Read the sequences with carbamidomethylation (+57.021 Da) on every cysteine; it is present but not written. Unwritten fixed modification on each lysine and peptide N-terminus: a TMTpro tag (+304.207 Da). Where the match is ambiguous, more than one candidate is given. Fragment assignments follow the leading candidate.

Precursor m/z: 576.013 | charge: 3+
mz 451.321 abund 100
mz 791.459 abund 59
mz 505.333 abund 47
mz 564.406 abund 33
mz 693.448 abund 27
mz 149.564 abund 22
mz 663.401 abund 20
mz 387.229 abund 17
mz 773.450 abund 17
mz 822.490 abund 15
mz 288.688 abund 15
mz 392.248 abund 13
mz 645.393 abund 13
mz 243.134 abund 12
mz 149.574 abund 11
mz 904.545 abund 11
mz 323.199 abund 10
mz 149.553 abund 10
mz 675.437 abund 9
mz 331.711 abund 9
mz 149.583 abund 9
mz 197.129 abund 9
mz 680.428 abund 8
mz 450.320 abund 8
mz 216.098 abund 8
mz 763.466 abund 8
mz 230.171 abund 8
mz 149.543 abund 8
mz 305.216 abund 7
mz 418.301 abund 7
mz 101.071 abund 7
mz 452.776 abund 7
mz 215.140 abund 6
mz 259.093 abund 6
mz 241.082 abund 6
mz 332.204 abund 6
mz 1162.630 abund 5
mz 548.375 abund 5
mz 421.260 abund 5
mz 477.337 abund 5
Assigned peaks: {"451.321": "y1", "564.406": "y2", "693.448": "y3", "822.490": "y4", "392.248": "b1", "505.333": "b2", "663.401": "b4", "791.459": "b5", "904.545": "b6", "1162.630": "b8", "675.437": "y3-18", "645.393": "b4-18", "773.450": "b5-18", "477.337": "a2", "548.375": "a3", "763.466": "a5", "215.140": "int. LE-28", "216.098": "int. SQ", "241.082": "int. EE-18", "243.134": "int. LE", "259.093": "int. EE", "101.071": "imm Q", "305.216": "intact tag"}
Hits:
#1 SLASQLEEIK - 0.99
Modifications: only the fixed ones | Theoretical neutral mass: 1725.0169 Da | Matched intensity: 72% | Bonds covered: 8 of 9 | Species: Mus musculus | Measured neutral mass: 1725.017 Da | Residues the ladder does not order: A3-S4

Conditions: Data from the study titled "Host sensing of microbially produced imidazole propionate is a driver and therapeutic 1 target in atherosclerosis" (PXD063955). The sample was prepared from Mus musculus. The enzyme used for digestion was trypsin. Fragmentation was carried out by HCD, with Orbitrap Fusion as the instrument.